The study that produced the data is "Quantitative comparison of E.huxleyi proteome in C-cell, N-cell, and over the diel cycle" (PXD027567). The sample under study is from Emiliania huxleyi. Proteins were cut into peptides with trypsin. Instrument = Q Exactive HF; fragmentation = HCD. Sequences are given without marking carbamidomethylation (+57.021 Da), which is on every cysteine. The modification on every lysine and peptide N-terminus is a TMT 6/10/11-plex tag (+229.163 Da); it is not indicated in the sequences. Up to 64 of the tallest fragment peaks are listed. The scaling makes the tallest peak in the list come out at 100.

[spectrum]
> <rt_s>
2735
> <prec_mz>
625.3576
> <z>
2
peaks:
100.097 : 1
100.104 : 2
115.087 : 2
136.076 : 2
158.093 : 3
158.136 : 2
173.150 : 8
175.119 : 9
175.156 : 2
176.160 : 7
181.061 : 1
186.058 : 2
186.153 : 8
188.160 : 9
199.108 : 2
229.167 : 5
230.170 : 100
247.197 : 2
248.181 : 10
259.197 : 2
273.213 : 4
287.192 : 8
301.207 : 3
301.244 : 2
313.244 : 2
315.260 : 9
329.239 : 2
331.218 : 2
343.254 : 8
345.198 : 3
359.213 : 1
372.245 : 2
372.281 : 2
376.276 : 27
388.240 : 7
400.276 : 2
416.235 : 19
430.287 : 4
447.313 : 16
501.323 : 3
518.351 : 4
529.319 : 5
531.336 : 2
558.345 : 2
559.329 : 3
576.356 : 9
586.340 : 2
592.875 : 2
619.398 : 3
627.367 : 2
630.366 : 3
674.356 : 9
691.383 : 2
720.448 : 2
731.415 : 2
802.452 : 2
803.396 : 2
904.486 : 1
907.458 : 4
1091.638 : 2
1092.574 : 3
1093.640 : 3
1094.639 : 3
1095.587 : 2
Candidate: LSEDEAK (99%)
Mods: only the fixed ones; Molecular formula: C48[13C]8H94N10[15N]2O19; Bonds covered: 6 of 6; Measured neutral mass: 1248.701 Da; Stretches of unproven order: none
Annotated peaks: 230.17: whole tag; 315.26: a1; 343.25: b1; 376.28: y1; 430.29: b2; 447.31: y2; 531.34: a3; 558.35: y3-H2O; 559.33: b3; 576.36: y3; 674.36: b4; 691.38: y4; 803.40: b5; 907.46: y6